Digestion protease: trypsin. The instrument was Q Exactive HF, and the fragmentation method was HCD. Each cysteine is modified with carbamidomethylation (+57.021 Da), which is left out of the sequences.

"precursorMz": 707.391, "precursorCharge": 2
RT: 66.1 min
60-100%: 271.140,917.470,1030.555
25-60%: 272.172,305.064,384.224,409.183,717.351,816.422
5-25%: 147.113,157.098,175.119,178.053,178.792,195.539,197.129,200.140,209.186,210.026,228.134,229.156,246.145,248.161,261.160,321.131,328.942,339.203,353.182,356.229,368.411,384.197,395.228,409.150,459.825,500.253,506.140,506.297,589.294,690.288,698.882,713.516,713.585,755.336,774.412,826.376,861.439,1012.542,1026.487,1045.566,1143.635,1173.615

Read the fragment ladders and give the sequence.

The precursor at m/z 707.391 with charge 2+ has a neutral mass of 1412.767 Da.

In the y series, reading runs from the C-terminus and begins at water plus a proton (19.018):
y1 175.119: +156.101 = R
y2 272.172: +97.053 = P
y 589.294: +317.122 = maybe M + W; order not shown
y 717.351: +128.057 = Q
y 816.422: +99.071 = V
y 917.470: +101.048 = T
y 1030.555: +113.085 = L/I
y 1143.635: +113.080 = L/I
Delta (MH+ - last y): 270.14 = maybe N + R; order not shown

b-ion ladder, read starting at the N-terminus, from a single proton (1.007):
b 157.098: +156.091 = maybe R, or G + V; order not shown
b 271.140: +114.042 = N
b 384.224: +113.084 = L/I

What the steps support is (156.091 Da)NLLTVQ(317.122 Da)PR; they leave the rest open. Read L as L or I.

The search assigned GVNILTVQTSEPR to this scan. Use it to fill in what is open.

- GV: calculated 156.090, observed 156.091
- TSE: calculated 317.122, observed 317.122
Peptide mass: 1412.762 Da (calculated).

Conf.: 0.99
Annotation: 917.470 [y8], 1030.555 [y9], 271.140 [b3], 272.172 [y2], 717.351 [y6], 816.422 [y7], 384.224 [b4], 157.098 [b2], 200.140 [internal NI-28], 589.294 [y5], 356.229 [a4], 175.119 [y1], 228.134 [internal NI], 1143.635 [y10], 1012.542 [y9-18], 698.882 [prec-17^2+]